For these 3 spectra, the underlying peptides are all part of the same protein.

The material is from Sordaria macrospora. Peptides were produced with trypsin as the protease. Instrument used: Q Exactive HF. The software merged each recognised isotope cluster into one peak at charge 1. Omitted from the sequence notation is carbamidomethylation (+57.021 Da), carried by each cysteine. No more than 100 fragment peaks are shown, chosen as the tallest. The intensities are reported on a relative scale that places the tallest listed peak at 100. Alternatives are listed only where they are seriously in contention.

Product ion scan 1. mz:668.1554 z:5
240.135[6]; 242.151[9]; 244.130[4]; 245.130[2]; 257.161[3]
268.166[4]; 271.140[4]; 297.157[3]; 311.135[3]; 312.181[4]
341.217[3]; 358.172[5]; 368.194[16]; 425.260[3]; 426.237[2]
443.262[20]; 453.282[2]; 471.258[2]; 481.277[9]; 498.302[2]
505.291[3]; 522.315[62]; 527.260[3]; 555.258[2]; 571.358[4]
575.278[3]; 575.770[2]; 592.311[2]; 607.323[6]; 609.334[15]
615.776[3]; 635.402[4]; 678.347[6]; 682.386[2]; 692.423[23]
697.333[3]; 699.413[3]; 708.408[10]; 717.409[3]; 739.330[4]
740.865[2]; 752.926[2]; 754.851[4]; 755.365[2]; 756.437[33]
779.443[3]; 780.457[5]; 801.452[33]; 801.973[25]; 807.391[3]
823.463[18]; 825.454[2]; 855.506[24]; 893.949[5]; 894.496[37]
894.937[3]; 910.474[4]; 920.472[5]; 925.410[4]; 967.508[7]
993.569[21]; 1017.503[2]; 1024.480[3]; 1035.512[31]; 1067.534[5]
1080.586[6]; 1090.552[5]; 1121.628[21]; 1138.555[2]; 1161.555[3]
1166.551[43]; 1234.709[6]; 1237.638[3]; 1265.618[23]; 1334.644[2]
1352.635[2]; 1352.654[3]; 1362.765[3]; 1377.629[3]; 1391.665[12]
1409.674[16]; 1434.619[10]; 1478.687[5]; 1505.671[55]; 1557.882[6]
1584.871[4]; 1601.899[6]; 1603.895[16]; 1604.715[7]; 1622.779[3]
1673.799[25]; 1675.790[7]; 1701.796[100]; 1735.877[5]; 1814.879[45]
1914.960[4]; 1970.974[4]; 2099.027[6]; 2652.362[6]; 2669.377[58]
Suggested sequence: LQVEHPTTEMVSGVNLPAAQLQVAMGIPLHR - high
Peak labels: {"internal-PAA": 240.135, "b2": 242.151, "internal-VSG": 244.130, "internal-GIP": 268.166, "internal-GVN": 271.140, "y2": 312.181, "b3": 341.217, "internal-SGVN": 358.172, "internal-PAAQ": 368.194, "y3": 425.260, "internal-PAAQL": 481.277, "y4-NH3": 505.291, "y4": 522.315, "b5": 607.323, "internal-PAAQLQ": 609.334, "y5": 635.402, "y6": 692.423, "y13^2+": 717.409, "y14^2+": 752.926, "y15^2+": 801.452, "y7": 823.463, "y8": 894.496, "y9": 993.569, "b9-H2O": 1017.503, "b9": 1035.512, "y10": 1121.628, "a10": 1138.555, "b10": 1166.551, "y11": 1234.709, "b11": 1265.618, "b12-H2O": 1334.644, "b12": 1352.654, "y12": 1362.765, "b13-H2O": 1391.665, "b13": 1409.674, "y15-NH3": 1584.871, "y15": 1601.899, "b15": 1622.779, "b16": 1735.877}

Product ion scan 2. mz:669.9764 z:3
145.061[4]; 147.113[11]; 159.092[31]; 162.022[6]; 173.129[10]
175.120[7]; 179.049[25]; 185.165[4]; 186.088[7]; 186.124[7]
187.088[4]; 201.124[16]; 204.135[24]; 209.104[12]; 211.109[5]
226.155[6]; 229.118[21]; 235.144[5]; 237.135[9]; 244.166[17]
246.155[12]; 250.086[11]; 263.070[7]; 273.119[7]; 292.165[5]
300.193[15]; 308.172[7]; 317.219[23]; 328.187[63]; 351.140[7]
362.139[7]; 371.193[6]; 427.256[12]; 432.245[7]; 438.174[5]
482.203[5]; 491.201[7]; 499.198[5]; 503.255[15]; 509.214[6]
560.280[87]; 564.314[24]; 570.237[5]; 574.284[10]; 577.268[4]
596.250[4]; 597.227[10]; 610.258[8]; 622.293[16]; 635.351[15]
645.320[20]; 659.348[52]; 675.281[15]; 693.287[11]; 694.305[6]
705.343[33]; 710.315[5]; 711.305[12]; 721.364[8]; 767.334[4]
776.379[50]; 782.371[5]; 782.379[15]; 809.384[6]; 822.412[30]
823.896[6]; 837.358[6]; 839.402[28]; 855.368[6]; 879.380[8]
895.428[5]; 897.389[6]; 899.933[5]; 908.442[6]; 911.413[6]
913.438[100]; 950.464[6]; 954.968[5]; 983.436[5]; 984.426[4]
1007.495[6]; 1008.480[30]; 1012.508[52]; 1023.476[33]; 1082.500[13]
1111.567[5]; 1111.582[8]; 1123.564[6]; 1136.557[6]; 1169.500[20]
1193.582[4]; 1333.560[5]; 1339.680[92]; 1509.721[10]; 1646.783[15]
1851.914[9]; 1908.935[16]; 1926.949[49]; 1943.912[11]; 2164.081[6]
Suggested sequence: M[Oxidation]DVHAVWAGWGHASENPK - high
Peak labels: {"y1": 147.113, "Imm-W": 159.092, "y2-H2O": 226.155, "y2": 244.166, "b2": 263.070, "b3": 362.139, "b4": 499.198, "b5": 570.237, "y5": 574.284, "y11^2+": 577.268, "y6": 645.320, "y7": 782.379, "y15^2+": 823.896, "y8": 839.402, "b9": 983.436, "y10": 1082.500, "y14": 1509.721, "y15": 1646.783}

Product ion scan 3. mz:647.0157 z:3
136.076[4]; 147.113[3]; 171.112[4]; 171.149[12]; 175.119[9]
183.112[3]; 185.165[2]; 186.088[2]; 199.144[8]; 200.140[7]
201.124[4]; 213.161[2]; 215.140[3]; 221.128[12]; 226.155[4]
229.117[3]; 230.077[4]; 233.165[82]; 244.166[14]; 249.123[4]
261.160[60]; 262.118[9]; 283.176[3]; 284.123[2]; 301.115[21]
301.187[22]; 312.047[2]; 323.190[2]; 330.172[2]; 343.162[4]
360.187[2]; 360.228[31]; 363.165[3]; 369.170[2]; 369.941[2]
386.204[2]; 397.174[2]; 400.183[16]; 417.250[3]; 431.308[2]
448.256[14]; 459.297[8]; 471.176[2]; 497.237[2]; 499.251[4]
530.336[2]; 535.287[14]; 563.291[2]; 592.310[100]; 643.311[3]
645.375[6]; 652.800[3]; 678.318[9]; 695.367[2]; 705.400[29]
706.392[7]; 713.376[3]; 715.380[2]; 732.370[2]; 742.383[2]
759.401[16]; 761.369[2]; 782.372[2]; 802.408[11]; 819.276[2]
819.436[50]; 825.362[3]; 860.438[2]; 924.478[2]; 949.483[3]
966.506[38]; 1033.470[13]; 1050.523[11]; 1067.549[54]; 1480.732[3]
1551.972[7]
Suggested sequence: FIVVANDITFNIGSFGPK - high
Peak labels: {"y1": 147.113, "internal-VA": 171.112, "internal-VV-CO": 171.149, "internal-IV-CO": 185.165, "internal-AN": 186.088, "internal-VV": 199.144, "internal-DI-CO": 201.124, "internal-IV": 213.161, "internal-IT": 215.140, "internal-TF-CO": 221.128, "y2-H2O": 226.155, "internal-DI": 229.117, "internal-ND": 230.077, "a2": 233.165, "y2": 244.166, "internal-TF": 249.123, "b2": 261.160, "internal-FN": 262.118, "y3-H2O": 283.176, "internal-AND": 301.115, "y3": 301.187, "internal-NDI": 343.162, "b3": 360.228, "internal-TFN": 363.165, "internal-VAND": 400.183, "y4": 448.256, "b4": 459.297, "b5": 530.336, "y5": 535.287, "y6": 592.310, "y7": 705.400, "b7-NH3": 742.383, "b7": 759.401, "y8-NH3": 802.408, "y8": 819.436, "y9-NH3": 949.483, "y9": 966.506, "y10-NH3": 1050.523, "y10": 1067.549, "y14": 1480.732}

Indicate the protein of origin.
Biotin carboxylase (SMACR_09567, A0A8S8ZG96).